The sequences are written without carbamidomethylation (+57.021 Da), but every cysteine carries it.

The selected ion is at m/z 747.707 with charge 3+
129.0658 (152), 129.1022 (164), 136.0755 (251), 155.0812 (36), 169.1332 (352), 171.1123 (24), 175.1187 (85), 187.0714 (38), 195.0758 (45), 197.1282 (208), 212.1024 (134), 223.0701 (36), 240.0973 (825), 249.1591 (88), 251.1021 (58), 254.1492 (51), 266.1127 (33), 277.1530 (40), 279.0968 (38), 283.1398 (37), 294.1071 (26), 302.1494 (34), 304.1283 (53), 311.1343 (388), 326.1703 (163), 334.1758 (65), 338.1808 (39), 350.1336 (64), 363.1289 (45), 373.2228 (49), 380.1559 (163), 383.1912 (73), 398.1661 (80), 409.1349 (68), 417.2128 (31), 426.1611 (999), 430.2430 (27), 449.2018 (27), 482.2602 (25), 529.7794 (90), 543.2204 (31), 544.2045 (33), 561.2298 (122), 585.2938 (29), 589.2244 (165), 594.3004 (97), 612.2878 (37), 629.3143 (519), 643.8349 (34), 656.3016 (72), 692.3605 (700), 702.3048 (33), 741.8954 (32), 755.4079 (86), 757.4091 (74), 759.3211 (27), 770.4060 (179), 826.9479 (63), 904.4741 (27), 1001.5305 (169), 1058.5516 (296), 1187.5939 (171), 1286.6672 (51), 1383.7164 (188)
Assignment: (pyro)-QQADYIGVPVEGPFKPGHYR (confidence 99%)
Modified residues: cyclisation to pyroglutamate on the N-terminus | Chemical formula: C104H149N27O29 | Monoisotopic mass: 2240.1015 Da | Explained intensity: 89% | Backbone bonds with an ion: 16 of 19 | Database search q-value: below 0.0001 | From protein: Adenosylhomocysteinase (ahcY, Q7WQX5) | Protein's organism: Bordetella bronchiseptica | Neutral mass: 2240.099 Da
Matched peaks:
175.1187,y1
338.1808,y2
629.3143,y5
757.4091,y6
904.4741,y7
1001.5305,y8
1058.5516,y9
529.7794,y9++
1187.5939,y10
594.3004,y10++
1286.6672,y11
643.8349,y11++
1383.7164,y12
692.3605,y12++
741.8954,y13++
770.4060,y14++
826.9479,y15++
240.0973,b2
311.1343,b3
426.1611,b4
589.2244,b5
702.3048,b6
612.2878,y5-NH3
585.2938,y10-H2O++
223.0701,b2-NH3
294.1071,b3-NH3
409.1349,b4-NH3
212.1024,a2
283.1398,a3
398.1661,a4
561.2298,a5
155.0812,int(GP)
169.1332,int(VP-CO)
171.1123,int(IG)
187.0714,int(AD)
197.1282,int(VP)
249.1591,int(YI-CO)
251.1021,int(DY-CO)
254.1492,int(GVP)
277.1530,int(YI)
279.0968,int(DY)
302.1494,int(GPF)
326.1703,int(PVE)
334.1758,int(YIG)
350.1336,int(ADY)
373.2228,int(PFK)
383.1912,int(PVEG)
430.2430,int(GPFK)
449.2018,int(DYIG)
136.0755,immonium Y

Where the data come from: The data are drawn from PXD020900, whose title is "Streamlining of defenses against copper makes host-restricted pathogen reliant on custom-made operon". Biological source: Bordetella bronchiseptica. The study examines how Bordetella species cope with copper excess. Bacteria grown in Stainer-Scholte medium with or without 2 mM CuSO4 were analysed by shotgun proteomics of soluble and insoluble fractions to find copper-induced proteins. Sample conditions: material: cells; medium: Stainer-Scholte medium. Proteolysis: trypsin. Acquired on Q Exactive.